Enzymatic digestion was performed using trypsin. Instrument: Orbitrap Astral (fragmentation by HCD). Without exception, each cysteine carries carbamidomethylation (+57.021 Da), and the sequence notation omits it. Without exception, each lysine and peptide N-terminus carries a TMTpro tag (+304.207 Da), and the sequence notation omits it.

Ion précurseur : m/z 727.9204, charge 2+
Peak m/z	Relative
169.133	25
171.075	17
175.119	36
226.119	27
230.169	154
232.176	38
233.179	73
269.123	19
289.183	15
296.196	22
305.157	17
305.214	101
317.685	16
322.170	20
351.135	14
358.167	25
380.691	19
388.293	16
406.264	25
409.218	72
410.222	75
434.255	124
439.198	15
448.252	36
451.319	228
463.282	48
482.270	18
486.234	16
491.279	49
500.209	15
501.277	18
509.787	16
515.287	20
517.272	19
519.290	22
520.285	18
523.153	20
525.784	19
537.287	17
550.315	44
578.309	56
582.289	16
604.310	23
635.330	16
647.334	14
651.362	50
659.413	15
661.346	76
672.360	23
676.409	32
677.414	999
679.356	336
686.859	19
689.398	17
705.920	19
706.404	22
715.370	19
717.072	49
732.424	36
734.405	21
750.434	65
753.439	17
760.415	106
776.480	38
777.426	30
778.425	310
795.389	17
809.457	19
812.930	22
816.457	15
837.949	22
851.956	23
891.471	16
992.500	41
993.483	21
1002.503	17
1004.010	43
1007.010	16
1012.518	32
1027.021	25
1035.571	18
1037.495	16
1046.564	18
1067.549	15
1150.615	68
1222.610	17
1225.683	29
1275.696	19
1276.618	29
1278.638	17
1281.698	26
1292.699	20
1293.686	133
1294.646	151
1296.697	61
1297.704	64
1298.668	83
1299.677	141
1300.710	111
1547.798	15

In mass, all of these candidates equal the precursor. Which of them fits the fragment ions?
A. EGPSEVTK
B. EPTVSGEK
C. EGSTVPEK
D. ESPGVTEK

C (EGSTVPEK). Per candidate, the matched b and y ions number 3 for A, 2 for B, 8 for C and 2 for D.

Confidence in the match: 0.99
What each peak is:
- 305.214: cleaved tag
- 406.264: a1
- 434.255: b1
- 451.319: y1
- 463.282: a2
- 491.279: b2
- 550.315: a3
- 578.309: b3
- 651.362: a4
- 661.346: b4-H2O
- 677.414: y3
- 679.356: b4
- 750.434: a5
- 760.415: b5-H2O
- 776.480: y4
- 778.425: b5